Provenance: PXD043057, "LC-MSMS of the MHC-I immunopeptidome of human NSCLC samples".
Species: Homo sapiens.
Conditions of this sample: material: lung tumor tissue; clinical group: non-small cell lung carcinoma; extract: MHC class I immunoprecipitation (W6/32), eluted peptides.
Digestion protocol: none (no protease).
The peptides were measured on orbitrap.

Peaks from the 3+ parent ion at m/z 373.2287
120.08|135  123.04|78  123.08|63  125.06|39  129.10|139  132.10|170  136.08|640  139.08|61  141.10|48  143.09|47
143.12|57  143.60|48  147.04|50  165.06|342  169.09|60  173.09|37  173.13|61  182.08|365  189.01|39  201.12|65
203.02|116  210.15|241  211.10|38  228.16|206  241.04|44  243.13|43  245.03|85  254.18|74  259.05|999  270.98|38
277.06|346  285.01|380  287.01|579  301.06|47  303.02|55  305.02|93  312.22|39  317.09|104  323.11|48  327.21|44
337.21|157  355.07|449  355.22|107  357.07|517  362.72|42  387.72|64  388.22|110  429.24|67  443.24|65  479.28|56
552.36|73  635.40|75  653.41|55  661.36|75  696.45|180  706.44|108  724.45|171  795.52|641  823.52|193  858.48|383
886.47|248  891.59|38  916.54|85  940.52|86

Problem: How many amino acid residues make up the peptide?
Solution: The peptide is 10 residues long.

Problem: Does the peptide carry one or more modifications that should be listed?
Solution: No modifications to list.

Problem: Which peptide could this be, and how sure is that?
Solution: APRKVTAVIY [0.99]

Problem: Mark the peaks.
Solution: 136.08 = immonium Y; 141.10 = a2; 182.08 = y1; 327.21 = b6 2+; 362.72 = b7 2+; 552.36 = b5; 635.40 = b6-H2O; 653.41 = b6; 696.45 = a7; 706.44 = b7-H2O; 724.45 = b7; 795.52 = a8; 823.52 = b8

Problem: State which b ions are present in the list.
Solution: b5, b6, b7 and b8.

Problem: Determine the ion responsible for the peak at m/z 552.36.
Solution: That's b5 at m/z 552.36, in other words the first 5 residues (APRKV), charge 1+.

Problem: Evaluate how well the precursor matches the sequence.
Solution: Taking 373.2291 as the calculated m/z, the error equals -1.1 ppm.